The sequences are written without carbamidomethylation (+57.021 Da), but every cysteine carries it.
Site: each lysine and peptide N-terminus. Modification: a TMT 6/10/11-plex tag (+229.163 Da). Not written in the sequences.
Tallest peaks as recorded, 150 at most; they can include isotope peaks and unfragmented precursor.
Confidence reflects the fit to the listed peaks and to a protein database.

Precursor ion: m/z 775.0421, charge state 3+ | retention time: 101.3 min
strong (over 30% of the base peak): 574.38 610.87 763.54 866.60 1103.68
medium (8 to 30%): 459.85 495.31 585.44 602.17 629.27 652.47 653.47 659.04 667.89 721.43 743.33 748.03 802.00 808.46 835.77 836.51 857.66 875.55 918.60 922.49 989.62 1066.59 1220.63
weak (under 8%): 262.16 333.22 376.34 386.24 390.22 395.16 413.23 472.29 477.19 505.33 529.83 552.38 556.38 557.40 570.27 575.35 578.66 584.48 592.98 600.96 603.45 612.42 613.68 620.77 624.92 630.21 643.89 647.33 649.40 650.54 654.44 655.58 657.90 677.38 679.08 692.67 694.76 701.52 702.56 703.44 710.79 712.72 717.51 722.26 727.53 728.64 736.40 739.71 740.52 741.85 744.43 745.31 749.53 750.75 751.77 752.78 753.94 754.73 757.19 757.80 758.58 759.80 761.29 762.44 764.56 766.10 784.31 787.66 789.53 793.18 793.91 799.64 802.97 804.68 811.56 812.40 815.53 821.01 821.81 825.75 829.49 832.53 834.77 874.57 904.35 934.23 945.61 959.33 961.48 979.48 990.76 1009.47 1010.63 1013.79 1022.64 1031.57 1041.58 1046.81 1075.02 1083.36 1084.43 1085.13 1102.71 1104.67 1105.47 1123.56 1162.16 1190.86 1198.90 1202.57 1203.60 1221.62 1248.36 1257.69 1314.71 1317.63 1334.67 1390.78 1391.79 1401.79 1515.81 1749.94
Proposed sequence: QNLWFANPGGSNSM(ox)PSQSR 99%
Calculated mass: 2322.1014 Da
Mass error: +1.3 ppm
Bonds covered: 14 of 18
Organism: Homo sapiens
Stretches of unproven order: Q1-N2, W4-F5, P15-S16, S18-R19
Peak identities:
- 262.16: y2
- 390.22: y3
- 459.85: b5 2+
- 472.29: b2
- 495.31: b6 2+
- 505.33: y9 2+
- 556.38: y5-H2O
- 574.38: y5
- 575.35: y5 13C
- 585.44: b3
- 602.17: y12-H2O 2+ or y12-NH3 2+
- 610.87: y12 2+
- 629.27: b9 2+
- 657.90: b10 2+
- 659.04: y13-H2O 2+
- 667.89: y13 2+
- 721.43: y6
- 722.26: y6 13C
- 802.00: b13 2+
- 808.46: y7
- 866.60: b14-H2O 2+
- 875.55: b14 2+
- 918.60: b5
- 922.49: y8
- 989.62: b6
- 990.76: b6 13C
- 1009.47: y9
- 1010.63: y9 13C
- 1031.57: b17 2+
- 1066.59: y10
- 1103.68: b7
- 1104.67: b7 13C
- 1123.56: y11
- 1220.63: y12
- 1221.62: y12 13C
- 1257.69: b9
- 1314.71: b10
- 1334.67: y13
- 1401.79: b11
- 1515.81: b12
- 1749.94: b14

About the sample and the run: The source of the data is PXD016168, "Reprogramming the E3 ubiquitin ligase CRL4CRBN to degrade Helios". Sample from Homo sapiens. Peptides were generated by digestion with trypsin. Measured on Orbitrap Fusion Lumos (CID). The fragment scans are low resolution (about ±0.5 m/z).